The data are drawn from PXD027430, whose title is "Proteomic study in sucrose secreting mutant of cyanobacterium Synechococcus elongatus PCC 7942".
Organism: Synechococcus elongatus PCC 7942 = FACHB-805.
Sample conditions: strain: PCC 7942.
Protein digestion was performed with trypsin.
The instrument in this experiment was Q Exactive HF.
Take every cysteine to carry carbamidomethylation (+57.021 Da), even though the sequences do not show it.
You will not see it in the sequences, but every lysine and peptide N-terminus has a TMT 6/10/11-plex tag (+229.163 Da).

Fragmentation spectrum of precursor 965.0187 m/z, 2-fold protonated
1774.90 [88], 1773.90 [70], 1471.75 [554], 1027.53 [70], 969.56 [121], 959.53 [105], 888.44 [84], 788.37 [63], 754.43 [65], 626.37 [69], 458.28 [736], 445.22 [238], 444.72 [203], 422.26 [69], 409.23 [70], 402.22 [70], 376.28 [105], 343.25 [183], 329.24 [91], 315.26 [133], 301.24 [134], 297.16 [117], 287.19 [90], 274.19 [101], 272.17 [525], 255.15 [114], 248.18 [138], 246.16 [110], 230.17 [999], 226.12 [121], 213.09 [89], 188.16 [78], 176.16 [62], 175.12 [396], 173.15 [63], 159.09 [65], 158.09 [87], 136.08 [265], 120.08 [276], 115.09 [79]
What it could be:
  LDPAQSEGIGFAIEPR - secure, 99%
Chemical formula: C83[13C]4H138N21[15N]O27
Share of listed intensity explained: 64%
Backbone bonds with an ion: 8 of 15
Measured neutral mass: 1928.023 Da
Residues whose order the peaks leave open: P3-A4, S6-E7, I9-E14
Marked peaks:
- y1, 175.12
- y2, 272.17
- y9, 959.53
- y14, 1471.75
- b1, 343.25
- b2, 458.28
- b4, 626.37
- b5, 754.43
- b8, 1027.53
- y1-NH3, 158.09
- y2-NH3, 255.15
- a1, 315.26
- DP internal, 213.09
- PAQ internal, 297.16
- Imm-F, 120.08
- tag ion, 230.17